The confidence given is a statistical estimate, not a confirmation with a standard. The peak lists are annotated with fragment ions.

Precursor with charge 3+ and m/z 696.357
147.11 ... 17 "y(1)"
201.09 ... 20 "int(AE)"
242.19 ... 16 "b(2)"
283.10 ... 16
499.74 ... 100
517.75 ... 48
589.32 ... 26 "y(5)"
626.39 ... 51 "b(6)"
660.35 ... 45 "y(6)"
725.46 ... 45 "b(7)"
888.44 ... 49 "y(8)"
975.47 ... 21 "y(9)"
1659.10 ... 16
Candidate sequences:
1) LKAEALVEGNSSNNAEEALK, probability 0.90
Elemental formula: C87H147N25O34
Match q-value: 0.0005
Neutral mass: 2086.049 Da

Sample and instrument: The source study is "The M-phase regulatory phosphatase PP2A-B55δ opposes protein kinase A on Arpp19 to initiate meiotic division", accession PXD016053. The biological source of the sample is Xenopus laevis. Protease for the digest: trypsin. The mass spectrometer was Q Exactive Plus.